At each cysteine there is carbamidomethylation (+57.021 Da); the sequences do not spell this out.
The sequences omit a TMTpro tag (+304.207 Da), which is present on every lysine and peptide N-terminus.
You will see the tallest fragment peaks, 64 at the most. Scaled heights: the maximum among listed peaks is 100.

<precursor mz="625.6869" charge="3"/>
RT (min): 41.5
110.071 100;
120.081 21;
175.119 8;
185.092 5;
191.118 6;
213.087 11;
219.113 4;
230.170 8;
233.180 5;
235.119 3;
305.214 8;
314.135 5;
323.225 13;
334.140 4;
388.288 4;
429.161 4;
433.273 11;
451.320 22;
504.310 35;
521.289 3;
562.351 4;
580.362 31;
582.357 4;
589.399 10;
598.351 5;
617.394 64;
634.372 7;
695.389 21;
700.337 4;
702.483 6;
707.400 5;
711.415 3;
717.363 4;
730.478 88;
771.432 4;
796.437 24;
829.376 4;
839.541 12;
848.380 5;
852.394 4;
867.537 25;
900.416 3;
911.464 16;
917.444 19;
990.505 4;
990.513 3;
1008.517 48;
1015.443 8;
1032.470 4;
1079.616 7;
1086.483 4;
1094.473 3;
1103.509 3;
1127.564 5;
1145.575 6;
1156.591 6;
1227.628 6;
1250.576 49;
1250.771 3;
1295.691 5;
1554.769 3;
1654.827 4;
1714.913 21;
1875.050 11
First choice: QAILHPDTN[Deamidated]EK (very high)
Mods: deamidation on N9
Molecular formula: C70[13C]14H137N17[15N]4O26
Calculated mass: 1874.0395 Da
Matched intensity: 69%
Cleavages seen: 10 of 10
From protein: Sideroflexin-5 (Sfxn5, Q8CFD0)
Residues: 94-104
Measured neutral mass: 1874.039 Da
Annotation: 110.071 imm. H | 185.092 internal PD-CO | 213.087 internal PD | 235.119 internal HP | 305.214 tag ion | 314.135 internal PDT | 429.161 internal PDTN[Deamidated] | 433.273 b(1) | 451.320 y(1) | 504.310 b(2) | 562.351 y(2)-H2O | 580.362 y(2) | 589.399 a(3) | 617.394 b(3) | 695.389 y(3) | 702.483 a(4) | 730.478 b(4) | 796.437 y(4) | 839.541 a(5) | 867.537 b(5) | 911.464 y(5) | 990.505 y(6)-H2O | 1008.517 y(6) | 1079.616 b(7) | 1127.564 y(7)-H2O | 1145.575 y(7) | 1295.691 b(9) | 1875.050 precursor

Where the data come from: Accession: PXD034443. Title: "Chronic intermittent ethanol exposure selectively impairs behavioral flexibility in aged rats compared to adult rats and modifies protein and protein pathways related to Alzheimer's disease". Sampled organism(s): Rattus norvegicus. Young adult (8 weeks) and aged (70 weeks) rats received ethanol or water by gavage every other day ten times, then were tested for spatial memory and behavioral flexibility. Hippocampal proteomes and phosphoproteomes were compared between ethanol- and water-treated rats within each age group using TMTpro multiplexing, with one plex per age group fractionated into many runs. Sample conditions: material: hippocampus; time: aged (70 weeks old at start); tmt mix: ethanol gavage and water gavage rats; fraction: 21. The peptides result from digestion with trypsin. Note that the instrument was Q Exactive HF.